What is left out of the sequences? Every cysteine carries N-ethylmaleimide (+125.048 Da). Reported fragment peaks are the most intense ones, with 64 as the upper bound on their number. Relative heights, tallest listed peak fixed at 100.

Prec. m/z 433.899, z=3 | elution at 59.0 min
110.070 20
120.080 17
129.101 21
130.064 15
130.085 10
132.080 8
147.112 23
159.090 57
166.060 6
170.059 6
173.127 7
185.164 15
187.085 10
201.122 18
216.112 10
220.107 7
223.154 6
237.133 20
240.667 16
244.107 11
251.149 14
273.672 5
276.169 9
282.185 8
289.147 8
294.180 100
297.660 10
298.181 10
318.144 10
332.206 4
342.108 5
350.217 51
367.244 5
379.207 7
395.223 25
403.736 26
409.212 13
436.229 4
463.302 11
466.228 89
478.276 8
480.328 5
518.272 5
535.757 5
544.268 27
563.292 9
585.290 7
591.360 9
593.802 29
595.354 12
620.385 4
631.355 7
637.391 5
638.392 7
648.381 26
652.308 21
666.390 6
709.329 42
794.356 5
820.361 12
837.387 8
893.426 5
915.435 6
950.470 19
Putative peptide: LVHLQGWGDFK
P(correct): 0.99
Theoretical neutral mass: 1298.6772 Da
Share of listed intensity explained: 74%
Bond coverage: 10 of 10
Residues whose order the peaks leave open: none
Peaks accounted for: 147.112 is y(1), 294.180 is y(2), 409.212 is y(3), 466.228 is y(4), 652.308 is y(5), 709.329 is y(6), 837.387 is y(7), 950.470 is y(8), 544.268 is y(9)++, 593.802 is y(10)++, 350.217 is b(3), 463.302 is b(4), 591.360 is b(5), 648.381 is b(6), 129.101 is y(1)-H2O, 130.085 is y(1)-NH3, 276.169 is y(2)-H2O, 318.144 is y(5)-NH3++, 820.361 is y(7)-NH3, 535.757 is y(9)-NH3++, 585.290 is y(10)-NH3++, 332.206 is b(3)-H2O, 631.355 is b(6)-NH3, 185.164 is a(2), 620.385 is a(6), 216.112 is int GW-CO, 223.154 is int HL-CO, 237.133 is int VH, 244.107 is int GW, 251.149 is int HL, 379.207 is int HLQ, 436.229 is int HLQG, 478.276 is int VHLQ, 110.070 is imm H, 120.080 is imm F, 159.090 is imm W

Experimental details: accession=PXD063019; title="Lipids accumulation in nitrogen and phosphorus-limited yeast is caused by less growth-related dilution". Species listed for the study: Yarrowia lipolytica and Rhodotorula toruloides. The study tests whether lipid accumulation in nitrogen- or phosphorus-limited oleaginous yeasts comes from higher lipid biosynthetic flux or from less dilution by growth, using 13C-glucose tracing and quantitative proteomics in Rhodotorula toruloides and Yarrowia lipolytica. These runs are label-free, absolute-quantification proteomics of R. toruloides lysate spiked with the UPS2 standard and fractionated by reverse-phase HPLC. Conditions of this sample: strain: IFO0880; material: cells; method: label-free data-dependent acquisition, Orbitrap Fusion Lumos. The proteins underwent trypsin digestion. The fragmentation method was HCD.